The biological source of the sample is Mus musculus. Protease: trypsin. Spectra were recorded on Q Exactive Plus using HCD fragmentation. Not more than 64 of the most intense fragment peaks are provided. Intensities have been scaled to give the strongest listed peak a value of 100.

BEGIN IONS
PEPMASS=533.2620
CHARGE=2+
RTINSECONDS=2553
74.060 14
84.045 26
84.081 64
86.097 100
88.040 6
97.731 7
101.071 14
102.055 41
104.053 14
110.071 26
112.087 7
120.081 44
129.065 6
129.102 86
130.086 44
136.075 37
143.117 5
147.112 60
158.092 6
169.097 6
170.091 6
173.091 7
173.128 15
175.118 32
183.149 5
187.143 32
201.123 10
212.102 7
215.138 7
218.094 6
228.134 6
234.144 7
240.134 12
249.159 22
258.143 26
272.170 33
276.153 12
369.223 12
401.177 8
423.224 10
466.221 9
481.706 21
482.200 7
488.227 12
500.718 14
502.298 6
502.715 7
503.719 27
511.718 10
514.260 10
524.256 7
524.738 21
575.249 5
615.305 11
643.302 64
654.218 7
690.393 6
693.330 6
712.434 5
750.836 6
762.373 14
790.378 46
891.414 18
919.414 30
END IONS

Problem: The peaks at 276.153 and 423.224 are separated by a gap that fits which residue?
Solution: It works out to 147.071, which fits phenylalanine (F) (residue mass 147.068).

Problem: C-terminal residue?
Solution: Lysine (K).

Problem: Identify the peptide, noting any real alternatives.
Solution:
* RDELEFEK 99%

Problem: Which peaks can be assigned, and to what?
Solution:
84.045  imm. E-H2O
84.081  imm. K-NH3
86.097  imm. L/I
88.040  imm. D
102.055  imm. E
112.087  imm. R-NH3
120.081  imm. F
129.102  y1-H2O
130.086  y1-NH3
147.112  y1
258.143  y2-H2O
276.153  y2
401.177  b3
423.224  y3
514.260  b4
524.256  prec-H2O^2+
615.305  a5
643.302  b5
762.373  a6
790.378  b6
891.414  y7-H2O
919.414  b7

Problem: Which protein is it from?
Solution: Fasciculation and elongation protein zeta-1 (Fez1, Q8K0X8), residues 257 to 264 (shared; other genes: 1).

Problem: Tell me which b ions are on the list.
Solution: b3, b4, b5, b6 and b7.